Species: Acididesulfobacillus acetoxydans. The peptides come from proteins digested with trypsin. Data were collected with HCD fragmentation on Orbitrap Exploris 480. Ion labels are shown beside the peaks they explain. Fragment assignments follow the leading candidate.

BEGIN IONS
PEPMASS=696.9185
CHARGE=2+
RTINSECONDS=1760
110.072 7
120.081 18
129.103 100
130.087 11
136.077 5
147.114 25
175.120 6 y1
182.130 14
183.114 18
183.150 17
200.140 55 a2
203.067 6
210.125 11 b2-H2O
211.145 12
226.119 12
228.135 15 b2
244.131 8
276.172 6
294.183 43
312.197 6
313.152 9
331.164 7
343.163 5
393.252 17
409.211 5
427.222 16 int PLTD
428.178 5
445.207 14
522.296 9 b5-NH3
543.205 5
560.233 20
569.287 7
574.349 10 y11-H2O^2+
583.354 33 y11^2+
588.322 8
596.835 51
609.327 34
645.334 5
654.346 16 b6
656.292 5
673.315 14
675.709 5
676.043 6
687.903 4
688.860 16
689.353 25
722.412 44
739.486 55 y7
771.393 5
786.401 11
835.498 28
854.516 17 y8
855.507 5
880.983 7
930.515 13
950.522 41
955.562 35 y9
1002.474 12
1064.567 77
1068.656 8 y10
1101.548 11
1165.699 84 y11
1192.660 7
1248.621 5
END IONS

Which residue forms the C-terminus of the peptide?
R, that is, arginine.

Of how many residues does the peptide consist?
Residues: 13.

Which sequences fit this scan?
QVPLTDPVLLAAR
Confidence in the match: very high
Likely also present: SDKNDILSEVFK (2+), giving y1 = 147.114, b2 = 203.067, y2 = 294.183, b3 = 331.164, y3 = 393.252, b4 = 445.207, b5 = 560.233, y5 = 609.327, b6 = 673.315, y6 = 722.412, b7 = 786.401, y7 = 835.498, y8 = 950.522, b9 = 1002.474, y9 = 1064.567, b10 = 1101.548, y10 = 1192.660, b11 = 1248.621